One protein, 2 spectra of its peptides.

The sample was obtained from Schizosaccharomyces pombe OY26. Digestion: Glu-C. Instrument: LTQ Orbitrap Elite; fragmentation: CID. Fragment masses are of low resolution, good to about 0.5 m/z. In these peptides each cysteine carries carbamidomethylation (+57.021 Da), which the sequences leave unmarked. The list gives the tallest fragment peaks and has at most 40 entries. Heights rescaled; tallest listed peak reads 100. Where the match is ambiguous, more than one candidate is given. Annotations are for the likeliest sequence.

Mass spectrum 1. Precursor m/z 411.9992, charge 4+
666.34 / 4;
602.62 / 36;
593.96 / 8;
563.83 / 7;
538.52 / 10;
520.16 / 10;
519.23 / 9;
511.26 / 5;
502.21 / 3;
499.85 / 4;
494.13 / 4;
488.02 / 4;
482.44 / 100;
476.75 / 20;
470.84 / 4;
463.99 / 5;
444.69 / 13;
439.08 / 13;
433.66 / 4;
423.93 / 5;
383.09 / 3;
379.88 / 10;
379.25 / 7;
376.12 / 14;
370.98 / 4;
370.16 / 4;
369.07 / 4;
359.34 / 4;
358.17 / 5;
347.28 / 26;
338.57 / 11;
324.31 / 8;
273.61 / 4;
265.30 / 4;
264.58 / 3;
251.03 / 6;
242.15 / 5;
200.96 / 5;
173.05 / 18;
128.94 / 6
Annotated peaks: 519.23 -> y4, 423.93 -> y7(2+), 538.52 -> y9(2+), 602.62 -> y10(2+), 444.69 -> y11(3+), 482.44 -> y12(3+), 520.16 -> y13(3+), 499.85 -> b9(2+), 563.83 -> b10(2+), 502.21 -> y4-NH3, 173.05 -> a2
Candidate: SLLKKTKAQKQSRE
Estimated confidence: confident
Other contenders: none found

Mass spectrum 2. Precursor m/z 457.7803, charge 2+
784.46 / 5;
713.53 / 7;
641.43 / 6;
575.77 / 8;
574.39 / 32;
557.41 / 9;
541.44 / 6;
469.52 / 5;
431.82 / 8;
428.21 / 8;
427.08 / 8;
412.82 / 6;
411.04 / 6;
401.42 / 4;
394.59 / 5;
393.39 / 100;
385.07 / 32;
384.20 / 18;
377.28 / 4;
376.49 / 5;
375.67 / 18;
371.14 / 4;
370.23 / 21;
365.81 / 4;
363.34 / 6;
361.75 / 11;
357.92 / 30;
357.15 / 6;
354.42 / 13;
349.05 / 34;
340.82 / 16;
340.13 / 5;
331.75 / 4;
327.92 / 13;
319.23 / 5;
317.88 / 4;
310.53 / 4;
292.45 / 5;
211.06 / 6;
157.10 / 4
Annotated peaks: 574.39 -> y5, 365.81 -> y6(2+), 401.42 -> y7(2+), 469.52 -> b4, 349.05 -> b6(2+), 384.20 -> b7(2+), 428.21 -> y4-H2O, 557.41 -> y5-NH3, 713.53 -> y6-NH3, 784.46 -> y7-NH3, 157.10 -> a2
Candidate: LARKARAE
Estimated confidence: confident
Other contenders: none found

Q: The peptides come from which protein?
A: Large ribosomal subunit protein uL30B (rpl702, P25457).

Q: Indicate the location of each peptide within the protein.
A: SLLKKTKAQKQSRE (18-31), LARKARAE (72-79).

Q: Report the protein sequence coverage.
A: Covered: 22 of 250 residues = 9%.